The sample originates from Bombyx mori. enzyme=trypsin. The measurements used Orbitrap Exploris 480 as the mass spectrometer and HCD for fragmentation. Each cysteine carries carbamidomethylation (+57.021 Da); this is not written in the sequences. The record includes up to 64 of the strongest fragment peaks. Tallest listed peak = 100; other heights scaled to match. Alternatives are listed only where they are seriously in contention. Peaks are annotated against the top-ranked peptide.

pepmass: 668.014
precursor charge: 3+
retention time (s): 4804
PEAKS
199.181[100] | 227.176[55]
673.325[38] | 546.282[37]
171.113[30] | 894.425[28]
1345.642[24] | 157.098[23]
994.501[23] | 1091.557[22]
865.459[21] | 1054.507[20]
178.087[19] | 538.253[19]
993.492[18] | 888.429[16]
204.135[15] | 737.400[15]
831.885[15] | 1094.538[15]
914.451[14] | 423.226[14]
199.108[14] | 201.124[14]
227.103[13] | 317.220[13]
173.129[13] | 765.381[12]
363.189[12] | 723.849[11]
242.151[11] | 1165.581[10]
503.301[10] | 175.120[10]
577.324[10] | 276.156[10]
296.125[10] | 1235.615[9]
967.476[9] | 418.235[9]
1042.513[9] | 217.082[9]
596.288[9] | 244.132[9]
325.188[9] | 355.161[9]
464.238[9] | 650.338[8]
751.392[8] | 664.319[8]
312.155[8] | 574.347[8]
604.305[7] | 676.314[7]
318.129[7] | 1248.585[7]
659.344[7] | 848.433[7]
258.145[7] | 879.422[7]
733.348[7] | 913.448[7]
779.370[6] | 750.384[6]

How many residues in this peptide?
18 residues long.

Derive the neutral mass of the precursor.
By the relation M = (m/z − 1.00728) × 3, M is 2001.020 Da.

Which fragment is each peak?
m/z 199.181: a2
m/z 227.176: b2
m/z 258.145: y2-H2O
m/z 276.156: y2
m/z 318.129: internal-SET
m/z 363.189: y3
m/z 464.238: y4
m/z 577.324: y5
m/z 596.288: y10^2+
m/z 664.319: y12-H2O^2+
m/z 673.325: y12^2+
m/z 723.849: y13^2+
m/z 779.370: y14-H2O^2+
m/z 831.885: y15^2+
m/z 879.422: y16-H2O^2+
m/z 888.429: y16^2+
m/z 967.476: y8
m/z 1054.507: y9
m/z 1248.585: y11
m/z 1345.642: y12

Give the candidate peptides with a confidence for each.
{"ILLSETPGHSFQDLTSEK": "high"}
Further peaks fit a co-eluting peptide: GLATVENLDFEK/2 at m/z 668.35, with b2 171.113, b3 242.151, y3 423.226, y4 538.253, y6 765.381, y7 894.425, y8 993.492, y9 1094.538, y10 1165.581